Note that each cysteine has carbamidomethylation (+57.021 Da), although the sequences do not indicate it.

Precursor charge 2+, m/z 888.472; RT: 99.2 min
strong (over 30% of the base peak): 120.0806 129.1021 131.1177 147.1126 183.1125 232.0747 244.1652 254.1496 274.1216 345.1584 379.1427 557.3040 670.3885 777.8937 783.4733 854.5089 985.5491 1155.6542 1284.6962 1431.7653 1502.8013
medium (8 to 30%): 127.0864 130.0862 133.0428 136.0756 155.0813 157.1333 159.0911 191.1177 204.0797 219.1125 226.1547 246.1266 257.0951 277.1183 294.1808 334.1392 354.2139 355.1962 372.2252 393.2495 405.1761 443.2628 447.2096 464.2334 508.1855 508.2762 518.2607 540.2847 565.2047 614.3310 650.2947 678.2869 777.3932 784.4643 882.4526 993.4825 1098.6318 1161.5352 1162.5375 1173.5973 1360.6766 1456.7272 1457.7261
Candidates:
  ICAFEGIMALLNAQPK (good)
Mods: only the fixed ones; Calculated mass: 1774.9110 Da; Share of listed intensity explained: 68%; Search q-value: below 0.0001; Protein: M18 family aminopeptidase (Ferpe_0782, H9UBK6); Protein positions: 248-263; Taxon: Fervidobacterium pennivorans; Order not fixed by the main ion series: I1-C2
Peaks accounted for:
120.0806  Imm-F
129.1021  y(1)-H2O
130.0862  y(1)-NH3
133.0428  Imm-C(cam)
147.1126  y(1)
191.1177  internal AF-CO
204.0797  internal CA-CO
219.1125  internal AF
226.1547  y(2)-H2O
232.0747  internal CA
244.1652  y(2)
246.1266  a(2)
274.1216  b(2)
277.1183  internal FE
334.1392  internal FEG
345.1584  b(3)
354.2139  y(3)-H2O
355.1962  y(3)-NH3
372.2252  y(3)
379.1427  internal CAF
405.1761  internal AFEG
443.2628  y(4)
508.1855  internal CAFE
557.3040  y(5)
650.2947  a(6)
670.3885  y(6)
678.2869  b(6)
783.4733  y(7)
854.5089  y(8)
985.5491  y(9)
1098.6318  y(10)
1155.6542  y(11)
1284.6962  y(12)
1431.7653  y(13)
1502.8013  y(14)

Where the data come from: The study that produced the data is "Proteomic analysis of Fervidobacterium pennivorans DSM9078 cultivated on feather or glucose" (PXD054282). The biological source of the sample is Fervidobacterium pennivorans DSM 9078. The sample: strain: DSM 9078; genome: CP003260. The proteins had been digested by trypsin. Measurements were performed with Orbitrap Exploris 480 as the instrument.